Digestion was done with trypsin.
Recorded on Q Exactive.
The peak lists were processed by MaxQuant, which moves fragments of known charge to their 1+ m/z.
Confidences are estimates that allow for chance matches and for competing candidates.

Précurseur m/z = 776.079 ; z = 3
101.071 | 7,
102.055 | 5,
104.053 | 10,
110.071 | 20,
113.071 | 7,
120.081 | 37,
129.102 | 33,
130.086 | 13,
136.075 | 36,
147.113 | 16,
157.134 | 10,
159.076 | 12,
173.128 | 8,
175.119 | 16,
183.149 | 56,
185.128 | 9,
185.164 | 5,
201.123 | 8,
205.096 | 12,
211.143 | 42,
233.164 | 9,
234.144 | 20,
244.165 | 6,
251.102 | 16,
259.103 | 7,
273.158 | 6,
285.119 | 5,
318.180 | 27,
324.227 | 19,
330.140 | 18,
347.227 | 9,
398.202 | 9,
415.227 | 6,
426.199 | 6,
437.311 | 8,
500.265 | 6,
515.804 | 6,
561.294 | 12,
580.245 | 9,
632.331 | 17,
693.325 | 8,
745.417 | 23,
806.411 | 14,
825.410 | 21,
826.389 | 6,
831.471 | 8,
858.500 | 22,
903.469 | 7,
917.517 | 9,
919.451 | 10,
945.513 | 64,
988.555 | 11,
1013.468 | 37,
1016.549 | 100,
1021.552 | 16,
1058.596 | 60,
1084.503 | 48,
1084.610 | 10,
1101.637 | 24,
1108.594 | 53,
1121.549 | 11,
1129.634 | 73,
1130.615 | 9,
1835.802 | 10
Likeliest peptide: IPILIHEQNAIAGMSNNYLSK (almost certain, 99%)
Chemical formula: C103H168N28O31S
Matched intensity: 45%
Peak identities:
m/z 101.07: immonium Q
m/z 102.06: immonium E
m/z 104.05: immonium M
m/z 110.07: immonium H
m/z 129.10: y_1-H2O+
m/z 130.09: y_1-NH3+
m/z 136.08: immonium Y
m/z 147.11: y_1+
m/z 183.15: a_2+
m/z 211.14: b_2+
m/z 234.14: y_2+
m/z 324.23: b_3+
m/z 347.23: y_3+
m/z 437.31: b_4+
m/z 825.41: y_7+
m/z 1013.47: y_9+
m/z 1058.60: b_9+
m/z 1084.50: y_10+
m/z 1101.64: a_10+
m/z 1129.63: b_10+